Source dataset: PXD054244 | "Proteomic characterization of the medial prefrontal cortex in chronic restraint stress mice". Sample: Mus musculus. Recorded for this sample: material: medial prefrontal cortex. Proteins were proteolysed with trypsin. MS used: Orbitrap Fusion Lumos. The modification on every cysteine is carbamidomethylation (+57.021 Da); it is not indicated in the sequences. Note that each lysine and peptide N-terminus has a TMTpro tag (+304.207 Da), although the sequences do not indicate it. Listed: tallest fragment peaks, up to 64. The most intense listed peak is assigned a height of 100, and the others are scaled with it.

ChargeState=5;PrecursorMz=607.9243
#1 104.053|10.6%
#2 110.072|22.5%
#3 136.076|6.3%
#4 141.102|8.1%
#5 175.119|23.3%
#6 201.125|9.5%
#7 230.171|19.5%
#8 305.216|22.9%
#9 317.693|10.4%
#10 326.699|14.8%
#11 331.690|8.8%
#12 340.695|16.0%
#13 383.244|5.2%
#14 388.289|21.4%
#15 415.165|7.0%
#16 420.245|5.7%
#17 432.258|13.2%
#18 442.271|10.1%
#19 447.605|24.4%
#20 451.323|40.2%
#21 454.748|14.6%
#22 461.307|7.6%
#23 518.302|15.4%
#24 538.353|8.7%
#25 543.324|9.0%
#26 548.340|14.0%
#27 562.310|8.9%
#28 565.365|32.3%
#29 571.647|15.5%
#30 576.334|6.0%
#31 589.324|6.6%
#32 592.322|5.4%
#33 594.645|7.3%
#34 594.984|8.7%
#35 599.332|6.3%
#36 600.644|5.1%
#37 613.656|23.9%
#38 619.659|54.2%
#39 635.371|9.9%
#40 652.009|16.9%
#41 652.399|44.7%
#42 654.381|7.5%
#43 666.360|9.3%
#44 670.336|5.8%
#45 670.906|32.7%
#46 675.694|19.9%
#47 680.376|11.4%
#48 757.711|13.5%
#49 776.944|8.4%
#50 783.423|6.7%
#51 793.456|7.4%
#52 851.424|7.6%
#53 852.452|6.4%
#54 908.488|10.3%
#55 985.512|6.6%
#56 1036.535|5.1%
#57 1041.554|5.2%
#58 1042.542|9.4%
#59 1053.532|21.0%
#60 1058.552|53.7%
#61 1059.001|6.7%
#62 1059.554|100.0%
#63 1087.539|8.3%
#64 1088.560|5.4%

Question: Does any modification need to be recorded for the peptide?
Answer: No reportable modification.

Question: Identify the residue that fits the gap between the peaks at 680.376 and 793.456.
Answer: Gap: 113.080 | Match: leucine or isoleucine (L/I) | Residue mass: 113.084

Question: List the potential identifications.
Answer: HTHIDKPDCSGPAMDISNK [very high]

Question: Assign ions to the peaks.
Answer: 451.323 (y1+), 565.365 (y2+), 652.399 (y3+), 326.699 (y3++), 383.244 (y4++), 442.271 (b1+), 543.324 (b2+), 680.376 (b3+), 340.695 (b3++), 793.456 (b4+), 908.488 (b5+), 454.748 (b5++), 670.906 (b6++), 447.605 (b6+++), 776.944 (b8++), 518.302 (b8+++), 571.647 (b9+++), 600.644 (b10+++), 619.659 (b11+++), 652.009 (b12+++), 675.694 (b13+++), 757.711 (b15+++), 548.340 (y2-NH3+), 635.371 (y3-NH3+), 317.693 (y3-H2O++), 331.690 (b3-H2O++), 201.125 (internal IS), 415.165 (internal PAMD), 104.053 (imm M), 110.072 (imm H), 305.216 (intact tag)